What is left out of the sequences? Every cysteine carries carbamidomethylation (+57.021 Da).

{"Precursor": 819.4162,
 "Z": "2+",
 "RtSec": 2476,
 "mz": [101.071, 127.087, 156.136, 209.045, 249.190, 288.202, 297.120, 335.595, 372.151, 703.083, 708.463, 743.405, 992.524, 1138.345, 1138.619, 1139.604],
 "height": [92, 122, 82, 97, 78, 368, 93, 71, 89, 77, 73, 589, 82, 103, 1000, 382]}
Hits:
- DAQGQPQAVPVSGDLR, 0.90
Modified residues: none
Mass error: +0.6 ppm
Explained intensity: 66%
Bonds covered: 4 of 15
Source protein: Tenascin-X (TNXB, P22105)
Residues: 3298-3313
Organism: Homo sapiens
Matched peaks: 101.07 is Q immonium | 288.20 is y2 | 297.12 is b3-H2O | 372.15 is b4 | 743.41 is y7 | 1138.62 is y11

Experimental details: The sample material stems from Homo sapiens. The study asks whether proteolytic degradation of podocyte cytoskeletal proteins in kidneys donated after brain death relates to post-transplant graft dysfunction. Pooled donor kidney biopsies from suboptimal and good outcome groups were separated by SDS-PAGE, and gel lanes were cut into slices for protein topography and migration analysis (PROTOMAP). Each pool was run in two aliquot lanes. Recorded for this sample: run type: fraction series; material: kidney cortex biopsy, pooled; fraction: gel slice 02. Enzyme used for proteolysis: trypsin. Which instrument? Q Exactive HF.